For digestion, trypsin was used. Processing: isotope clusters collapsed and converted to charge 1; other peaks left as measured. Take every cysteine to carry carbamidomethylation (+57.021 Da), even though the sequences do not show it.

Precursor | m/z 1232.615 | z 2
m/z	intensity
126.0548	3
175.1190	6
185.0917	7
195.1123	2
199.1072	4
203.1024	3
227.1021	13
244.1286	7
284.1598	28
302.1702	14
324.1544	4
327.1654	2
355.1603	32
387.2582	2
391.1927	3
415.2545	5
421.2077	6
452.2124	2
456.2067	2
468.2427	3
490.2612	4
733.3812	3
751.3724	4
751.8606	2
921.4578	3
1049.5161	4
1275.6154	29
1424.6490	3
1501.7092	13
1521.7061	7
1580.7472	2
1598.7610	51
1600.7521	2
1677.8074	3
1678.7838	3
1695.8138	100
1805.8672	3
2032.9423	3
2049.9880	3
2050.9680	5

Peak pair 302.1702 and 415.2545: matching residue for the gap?
Taking the difference yields 113.0843, in agreement with leucine or isoleucine (L/I), residue mass 113.0841.

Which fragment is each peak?
175.1190,y1
391.1927,y3
490.2612,y4
733.3812,y7
921.4578,y9
1049.5161,y10
1275.6154,y12
1501.7092,y14
1598.7610,y15
1695.8138,y16
203.1024,b2
302.1702,b3
415.2545,b4
1580.7472,y15-H2O
1677.8074,y16-H2O
1678.7838,y16-NH3
1805.8672,y17-H2O
2032.9423,y19-NH3
185.0917,b2-H2O
284.1598,b3-H2O
387.2582,a4
195.1123,int PP
199.1072,int PE-CO
227.1021,int PE
244.1286,int SGV
324.1544,int PPE
355.1603,int PEQ
421.2077,int PPPE
452.2124,int PEQP
468.2427,int LPEQ

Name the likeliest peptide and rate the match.
1. TTVLPEQPPPEPEQSTSGVVTDR (prob. 0.99)